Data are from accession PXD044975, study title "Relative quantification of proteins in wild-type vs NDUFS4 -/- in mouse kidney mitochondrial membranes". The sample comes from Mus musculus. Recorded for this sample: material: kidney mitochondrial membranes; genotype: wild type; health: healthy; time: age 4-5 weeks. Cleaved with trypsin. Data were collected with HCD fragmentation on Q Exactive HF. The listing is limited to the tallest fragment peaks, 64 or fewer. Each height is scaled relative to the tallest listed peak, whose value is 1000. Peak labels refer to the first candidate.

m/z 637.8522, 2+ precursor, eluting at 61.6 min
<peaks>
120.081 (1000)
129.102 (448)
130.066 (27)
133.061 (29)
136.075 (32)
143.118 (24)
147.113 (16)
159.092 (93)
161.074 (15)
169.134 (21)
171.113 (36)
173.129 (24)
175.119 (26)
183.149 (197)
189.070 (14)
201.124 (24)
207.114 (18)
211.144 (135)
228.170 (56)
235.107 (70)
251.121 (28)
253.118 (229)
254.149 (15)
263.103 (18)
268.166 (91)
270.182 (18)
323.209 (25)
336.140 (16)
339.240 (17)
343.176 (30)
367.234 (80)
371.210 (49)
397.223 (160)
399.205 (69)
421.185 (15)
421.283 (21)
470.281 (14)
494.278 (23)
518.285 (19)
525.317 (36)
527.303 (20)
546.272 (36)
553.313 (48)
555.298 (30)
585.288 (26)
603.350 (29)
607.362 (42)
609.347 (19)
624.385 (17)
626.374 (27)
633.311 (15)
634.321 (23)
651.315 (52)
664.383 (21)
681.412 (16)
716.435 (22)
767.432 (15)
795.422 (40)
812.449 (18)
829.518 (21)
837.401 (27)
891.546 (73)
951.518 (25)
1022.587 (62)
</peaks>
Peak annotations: 253.118 [y(2)] | 651.315 [y(6)] | 837.401 [y(7)] | 228.170 [b(2)] | 624.385 [b(5)] | 891.546 [b(8)] | 1022.587 [b(9)] | 235.107 [y(2)-18] | 633.311 [y(6)-18] | 211.144 [b(2)-17] | 421.283 [b(4)-17] | 607.362 [b(5)-17] | 143.118 [internal IG-28] | 161.074 [internal GM-28] | 171.113 [internal IG] | 189.070 [internal GM] | 268.166 [internal PIG] | 339.240 [internal KPI] | 397.223 [internal PIW] | 399.205 [internal PIGM] | 494.278 [internal PIWP] | 525.317 [internal KPIW] | 546.272 [internal PIGMF] | 664.383 [internal PIWPIG] | 120.081 [immonium F] | 159.092 [immonium W]
ID: VKPIWPIGMFS - high
Chemical formula: C63H95N13O13S
Intensity explained: 61%
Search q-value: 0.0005
Protein's organism: Mus musculus
Peptide ends: one end was not made by the enzyme